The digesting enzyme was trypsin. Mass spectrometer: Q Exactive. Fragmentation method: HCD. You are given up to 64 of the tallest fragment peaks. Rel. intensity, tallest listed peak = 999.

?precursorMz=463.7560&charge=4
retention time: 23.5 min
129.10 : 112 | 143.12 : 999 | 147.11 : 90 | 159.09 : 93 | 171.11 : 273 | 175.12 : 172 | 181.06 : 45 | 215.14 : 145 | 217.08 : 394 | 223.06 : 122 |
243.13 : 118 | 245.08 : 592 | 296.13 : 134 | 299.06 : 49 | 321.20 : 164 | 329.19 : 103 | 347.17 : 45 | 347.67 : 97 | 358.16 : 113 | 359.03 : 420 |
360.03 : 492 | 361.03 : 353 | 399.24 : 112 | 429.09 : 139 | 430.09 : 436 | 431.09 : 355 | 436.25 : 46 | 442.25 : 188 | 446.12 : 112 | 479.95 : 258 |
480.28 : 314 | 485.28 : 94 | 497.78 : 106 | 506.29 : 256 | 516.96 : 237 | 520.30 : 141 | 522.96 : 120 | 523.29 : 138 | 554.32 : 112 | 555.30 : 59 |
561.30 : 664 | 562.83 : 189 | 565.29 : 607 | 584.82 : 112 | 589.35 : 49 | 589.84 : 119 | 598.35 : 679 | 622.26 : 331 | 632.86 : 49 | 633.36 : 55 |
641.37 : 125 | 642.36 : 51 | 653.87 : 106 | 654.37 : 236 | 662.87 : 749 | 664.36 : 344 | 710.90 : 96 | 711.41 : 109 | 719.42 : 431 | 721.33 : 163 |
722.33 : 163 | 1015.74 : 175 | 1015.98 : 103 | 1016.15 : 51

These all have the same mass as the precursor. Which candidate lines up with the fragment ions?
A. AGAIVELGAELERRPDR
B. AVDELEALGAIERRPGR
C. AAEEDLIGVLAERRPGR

Chosen: B (AVDELEALGAIERRPGR). Ion matches (b and y): 3 for A, 14 for B and 3 for C.

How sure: 99%
Matched peaks: 143.12 -> a2+, 171.11 -> b2+, 175.12 -> y1+, 215.14 -> internal EL-CO, 217.08 -> internal DE-CO, 243.13 -> internal EL, 245.08 -> internal DE, 321.20 -> y5++, 329.19 -> y3+, 358.16 -> internal DEL, 399.24 -> y11+++, 442.25 -> y12+++, 479.95 -> y13+++, 480.28 -> y13+++ isotope, 497.78 -> y9-NH3++, 506.29 -> y9++, 522.96 -> y14+++, 523.29 -> y14+++ isotope, 554.32 -> y10-NH3++, 561.30 -> y15+++, 562.83 -> y10++, 589.35 -> y11-H2O++, 589.84 -> y11-NH3++, 598.35 -> y11++, 653.87 -> y12-H2O++, 662.87 -> y12++, 710.90 -> y13-NH3++, 711.41 -> y13-NH3++ isotope, 719.42 -> y13++